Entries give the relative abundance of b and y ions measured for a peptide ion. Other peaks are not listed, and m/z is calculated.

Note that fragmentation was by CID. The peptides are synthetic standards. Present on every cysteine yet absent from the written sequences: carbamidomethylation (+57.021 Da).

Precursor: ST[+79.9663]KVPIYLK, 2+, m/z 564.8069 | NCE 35
260.20	4	y2
269.05	2	b2
317.20	1	y5^2+
397.15	8	b3
423.26	9	y3
430.78	21	y7^2+
435.21	1	b7^2+
491.75	6	b8^2+
496.22	12	b4
521.29	5	y8^2+
536.34	9	y4
633.40	100	y5
706.35	2	b6
732.47	44	y6
860.56	6	y7
869.42	2	b7
982.50	4	b8

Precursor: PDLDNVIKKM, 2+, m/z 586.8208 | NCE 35
213.09	24	b2
278.15	33	y2
326.17	11	b3
366.73	6	y6^2+
406.25	27	y3
424.24	3	y7^2+
441.20	54	b4
448.25	1	b8^2+
480.78	100	y8^2+
512.30	75	b9^2+
519.33	23	y4
538.29	32	y9^2+
555.24	19	b5
618.40	7	y5
654.31	37	b6
732.44	58	y6
767.39	30	b7
847.47	24	y7
895.49	34	b8
960.55	35	y8
1023.58	6	b9
1075.58	10	y9

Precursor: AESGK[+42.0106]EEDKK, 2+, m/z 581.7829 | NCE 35
201.09	7	b2
258.13	3	b5^2+
275.21	25	y2
288.12	2	b3
390.23	4	y3
409.72	2	y6^2+
438.23	4	y7^2+
481.74	100	y8^2+
515.25	4	b5
519.28	6	y4
546.26	9	y9^2+
644.29	3	b6
648.32	9	y5
773.33	3	b7
818.43	3	y6
875.45	10	y7
888.36	37	b8
962.48	29	y8
1016.45	7	b9

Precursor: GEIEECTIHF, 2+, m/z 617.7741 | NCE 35
187.07	4	b2
300.16	13	b3
303.15	23	y2
339.16	5	y5^2+
416.23	9	y3
429.20	17	b4
468.20	2	y7^2+
517.28	29	y4
524.74	100	y8^2+
535.23	33	b9^2+
558.24	15	b5
589.26	4	y9^2+
677.31	39	y5
718.27	14	b6
806.35	50	y6
819.32	5	b7
932.40	15	b8
935.39	58	y7
1048.48	13	y8
1069.46	5	b9

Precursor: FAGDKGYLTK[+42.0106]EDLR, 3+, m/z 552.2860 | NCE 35
175.12	1	y1
219.11	9	b2
288.20	24	y2
351.69	6	y5^2+
370.17	1	b7^2+
391.16	2	b4
402.22	16	y6^2+
403.23	6	y3
426.72	4	b8^2+
458.76	5	y7^2+
477.24	6	b9^2+
519.26	1	b5
532.27	23	y4
540.29	6	y8^2+
562.29	3	b10^2+
626.81	6	b11^2+
632.85	1	y10^2+
684.33	17	b12^2+
690.36	2	y11^2+
702.38	13	y5
718.87	100	y12^2+
739.34	5	b7
740.87	3	b13^2+
754.39	17	y13^2+
803.43	13	y6
852.43	12	b8
953.47	4	b9

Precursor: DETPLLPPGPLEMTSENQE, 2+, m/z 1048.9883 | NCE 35
346.12	3	b3
556.26	3	b5
606.24	1	y5
669.35	49	b6
707.28	1	y6
766.40	1	b7
838.32	2	y7
863.45	1	b8
920.47	2	b9
967.37	3	y8
1017.53	6	b10
1177.50	2	y10
1234.53	2	y11
1331.58	1	y12
1390.69	1	b13
1428.63	100	y13
1491.74	1	b14
1541.72	3	y14
1707.81	2	b16
1751.85	5	y16
1852.90	3	y17

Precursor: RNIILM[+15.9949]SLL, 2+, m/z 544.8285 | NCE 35
245.19	4	y2
332.22	4	y3
379.22	4	b6^2+
384.24	4	b3
422.74	23	b7^2+
479.25	100	y4
497.32	12	b4
592.34	9	y5
610.40	11	b5
757.44	12	b6
844.47	21	b7
957.55	12	b8

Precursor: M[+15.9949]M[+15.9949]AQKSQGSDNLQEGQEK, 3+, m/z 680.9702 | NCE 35
231.12	3	y4^2+
276.16	4	y2
295.08	13	b2
366.12	6	b3
404.21	2	y3
416.21	6	y7^2+
419.18	5	b7^2+
447.69	2	b8^2+
461.24	24	y4
473.24	6	y8^2+
491.21	4	b9^2+
494.17	13	b4
530.75	18	y9^2+
548.72	21	b10^2+
574.26	13	y10^2+
590.28	37	y5
602.78	12	y11^2+
605.74	10	b11^2+
622.27	6	b5
662.29	27	b12^2+
666.80	6	y12^2+
709.30	7	b6
710.32	7	y13^2+
718.34	41	y6
726.32	9	b13^2+
774.37	20	y14^2+
790.84	5	b14^2+
819.35	3	b15^2+
831.42	38	y7
837.36	11	b7
838.40	14	y15^2+
873.92	100	y16^2+
883.38	5	b16^2+
894.38	8	b8
945.46	33	y8
947.43	19	y17^2+
981.41	8	b9
1060.49	20	y9
1096.44	1	b10
1147.52	6	y10
1204.54	10	y11
1210.48	2	b11
1323.57	1	b12

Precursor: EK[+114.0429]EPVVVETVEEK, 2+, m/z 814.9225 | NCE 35
276.16	4	y2
367.68	2	y6^2+
372.19	10	b2
398.71	2	b6^2+
405.20	4	y3
417.22	2	y7^2+
466.75	1	y8^2+
501.23	17	b3
504.27	11	y4
512.77	2	b8^2+
516.28	3	y9^2+
563.29	1	b9^2+
564.81	1	y10^2+
598.28	3	b4
605.31	10	y5
612.83	5	b10^2+
629.33	10	y11^2+
677.35	2	b11^2+
697.35	6	b5
734.36	27	y6
741.87	6	b12^2+
750.40	23	y12^2+
796.42	100	b6
833.43	37	y7
895.49	4	b7
932.49	24	y8
1024.53	4	b8
1031.56	6	y9
1128.61	72	y10
1224.65	1	b10
1257.66	23	y11
1353.69	2	b11
1482.73	4	b12
1499.80	2	y12

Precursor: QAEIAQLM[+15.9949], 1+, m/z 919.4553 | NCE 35
279.14	9	y2
329.15	2	b3
407.20	22	y3
442.23	6	b4
478.23	35	y4
513.27	13	b5
591.32	20	y5
641.33	45	b6
720.36	15	y6
754.41	100	b7
791.40	3	y7

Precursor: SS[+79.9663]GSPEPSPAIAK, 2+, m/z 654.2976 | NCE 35
218.15	5	y2
255.04	3	b2
293.68	3	y6^2+
312.06	1	b3
331.23	3	y3
399.09	18	b4
402.27	1	y4
455.26	38	y9^2+
496.14	2	b5
498.77	2	y10^2+
499.32	13	y5
527.28	7	y11^2+
586.36	2	y6
625.19	31	b6
683.41	53	y7
809.27	3	b8
812.45	3	y8
909.50	100	y9
977.36	2	b10
996.54	1	y10
1053.56	3	y11
1090.45	9	b11
1161.48	4	b12

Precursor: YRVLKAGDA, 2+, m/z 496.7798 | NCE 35
205.08	4	y2
231.12	1	y5^2+
262.10	3	y3
287.66	1	y6^2+
320.17	6	b2
330.71	2	b5^2+
333.14	4	y4
366.23	9	b6^2+
394.74	8	b7^2+
415.25	5	y8^2+
419.24	4	b3
452.26	43	b8^2+
461.24	100	y5
532.32	24	b4
574.32	4	y6
660.42	27	b5
673.39	8	y7
731.46	12	b6
788.48	4	b7
829.49	2	y8

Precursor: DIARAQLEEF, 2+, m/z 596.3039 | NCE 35
229.12	7	b2
295.13	13	y2
300.16	2	b3
384.72	2	b7^2+
424.17	13	y3
446.73	1	y7^2+
449.24	13	b8^2+
456.26	10	b4
482.25	4	y8^2+
513.76	100	b9^2+
527.29	6	b5
537.26	23	y4
538.79	9	y9^2+
655.35	32	b6
665.31	4	y5
736.35	6	y6
768.44	48	b7
892.45	4	y7
897.48	68	b8
963.49	19	y8
1026.52	41	b9

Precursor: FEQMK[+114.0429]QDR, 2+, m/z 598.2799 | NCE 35
175.12	12	y1
277.12	42	b2
290.15	22	y2
330.67	8	y4^2+
389.68	7	b5^2+
396.20	3	y5^2+
405.18	48	b3
418.20	67	y3
453.71	4	b6^2+
460.22	80	y6^2+
511.22	10	b7^2+
524.75	30	y7^2+
536.22	31	b4
660.34	73	y4
778.36	30	b5
791.38	99	y5
906.41	14	b6
919.44	100	y6
1021.44	24	b7
1048.48	5	y7